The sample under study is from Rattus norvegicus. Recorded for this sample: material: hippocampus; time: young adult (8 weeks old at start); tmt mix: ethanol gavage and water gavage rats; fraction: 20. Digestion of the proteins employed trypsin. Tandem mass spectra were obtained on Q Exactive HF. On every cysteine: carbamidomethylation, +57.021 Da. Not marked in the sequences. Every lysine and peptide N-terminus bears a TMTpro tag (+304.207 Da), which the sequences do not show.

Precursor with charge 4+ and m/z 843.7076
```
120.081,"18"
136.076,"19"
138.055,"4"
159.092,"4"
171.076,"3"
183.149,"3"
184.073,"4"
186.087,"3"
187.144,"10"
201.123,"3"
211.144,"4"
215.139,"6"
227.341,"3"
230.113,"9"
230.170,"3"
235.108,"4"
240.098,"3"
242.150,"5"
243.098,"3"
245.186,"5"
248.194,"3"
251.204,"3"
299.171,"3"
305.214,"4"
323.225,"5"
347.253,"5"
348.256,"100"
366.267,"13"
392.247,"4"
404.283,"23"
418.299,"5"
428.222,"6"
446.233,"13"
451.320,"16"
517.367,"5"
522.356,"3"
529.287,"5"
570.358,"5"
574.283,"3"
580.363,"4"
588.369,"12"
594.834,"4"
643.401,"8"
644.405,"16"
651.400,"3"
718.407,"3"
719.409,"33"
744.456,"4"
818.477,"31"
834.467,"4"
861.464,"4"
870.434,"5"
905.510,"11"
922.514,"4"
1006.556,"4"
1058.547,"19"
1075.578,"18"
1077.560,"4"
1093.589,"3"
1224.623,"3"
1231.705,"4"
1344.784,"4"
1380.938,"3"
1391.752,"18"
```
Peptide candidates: {"VPSMVSTSLNAEALQYLQGYLQAASVTLL": "90%"}
Molecular formula: C145[13C]7H248N34[15N]2O47S | Mass error: -0.2 ppm | Backbone bonds with an ion: 9 of 28 | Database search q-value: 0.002 | Measured neutral mass: 3370.801 Da | Stretches of unproven order: P2-S3, L9-A11, E12-T27
Fragment assignments:
719.41	b4
818.48	b5
404.28	b1
136.08	imm. Y
1075.58	b8-H2O
1391.75	b11
588.37	b3
905.51	b6
230.11	internal-AAS
570.36	b3-H2O
245.19	y2
305.21	tag ion
1006.56	b7
299.17	internal-LNA
1093.59	b8